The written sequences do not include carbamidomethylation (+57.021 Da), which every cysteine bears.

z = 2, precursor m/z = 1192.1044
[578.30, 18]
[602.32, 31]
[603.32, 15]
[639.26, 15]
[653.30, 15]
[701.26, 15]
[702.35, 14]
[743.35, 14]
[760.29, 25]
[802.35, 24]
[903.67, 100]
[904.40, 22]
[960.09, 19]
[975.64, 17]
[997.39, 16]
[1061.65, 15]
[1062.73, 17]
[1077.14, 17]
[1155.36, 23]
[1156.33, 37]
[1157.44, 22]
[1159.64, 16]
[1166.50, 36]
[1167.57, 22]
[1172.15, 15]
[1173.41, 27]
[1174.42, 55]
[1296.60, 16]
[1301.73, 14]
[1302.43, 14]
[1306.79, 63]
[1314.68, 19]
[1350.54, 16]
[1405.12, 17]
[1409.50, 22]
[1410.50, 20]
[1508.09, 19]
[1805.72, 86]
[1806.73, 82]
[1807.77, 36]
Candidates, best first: {"TEYAIPWLNEPSFVFSDVIR": "90%"}
Calculated mass: 2382.1896 Da
Matched intensity: 43%
Cleavages seen: 6 of 19
Protein: Semaphorin 4D (SEMA4D, F6PPV8)
Location: 197-216
Peaks accounted for:
[578.30, 18] = b5
[602.32, 31] = none
[603.32, 15] = none
[639.26, 15] = y11-H2O 2+
[653.30, 15] = none
[701.26, 15] = none
[702.35, 14] = none
[743.35, 14] = none
[760.29, 25] = none
[802.35, 24] = none
[903.67, 100] = y15 2+
[904.40, 22] = none
[960.09, 19] = y16 2+
[975.64, 17] = none
[997.39, 16] = none
[1061.65, 15] = none
[1062.73, 17] = none
[1077.14, 17] = y18 2+
[1155.36, 23] = none
[1156.33, 37] = none
[1157.44, 22] = none
[1159.64, 16] = none
[1166.50, 36] = y10
[1167.57, 22] = y10 iso1
[1172.15, 15] = none
[1173.41, 27] = none
[1174.42, 55] = none
[1296.60, 16] = b11-H2O
[1301.73, 14] = none
[1302.43, 14] = none
[1306.79, 63] = none
[1314.68, 19] = b11
[1350.54, 16] = none
[1405.12, 17] = none
[1409.50, 22] = y12
[1410.50, 20] = y12 iso1
[1508.09, 19] = none
[1805.72, 86] = y15
[1806.73, 82] = y15 iso1
[1807.77, 36] = none

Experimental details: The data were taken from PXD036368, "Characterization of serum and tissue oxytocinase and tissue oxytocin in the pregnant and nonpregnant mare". The sample comes from Equus caballus. Enzyme used for proteolysis: trypsin. The mass spectrometer was Orbitrap Fusion. Fragment tolerance: 0.5 m/z.